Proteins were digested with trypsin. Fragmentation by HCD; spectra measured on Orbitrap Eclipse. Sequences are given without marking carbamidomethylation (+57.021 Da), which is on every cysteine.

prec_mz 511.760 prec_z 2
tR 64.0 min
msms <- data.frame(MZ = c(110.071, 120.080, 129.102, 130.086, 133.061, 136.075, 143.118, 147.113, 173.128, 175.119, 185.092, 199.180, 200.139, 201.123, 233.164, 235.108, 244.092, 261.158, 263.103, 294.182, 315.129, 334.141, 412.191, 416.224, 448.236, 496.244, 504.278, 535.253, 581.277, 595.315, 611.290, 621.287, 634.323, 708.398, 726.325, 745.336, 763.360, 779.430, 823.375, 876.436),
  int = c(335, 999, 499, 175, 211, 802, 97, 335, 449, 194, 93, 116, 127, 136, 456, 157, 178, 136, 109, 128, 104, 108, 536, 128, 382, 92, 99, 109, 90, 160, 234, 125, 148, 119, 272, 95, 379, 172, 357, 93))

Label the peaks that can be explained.
immonium F (120.080) | y1-H2O (129.102) | y1-NH3 (130.086) | y1 (147.113) | b2 (244.092) | y2 (294.182) | b3 (315.129) | y4 (496.244) | y5 (595.315) | y6 (708.398) | y7 (779.430)

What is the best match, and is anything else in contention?
DQALVSDFK, 99%

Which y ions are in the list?
y1, y2, y4, y5, y6 and y7.

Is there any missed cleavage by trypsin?
No missed sites.

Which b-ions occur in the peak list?
b2 and b3.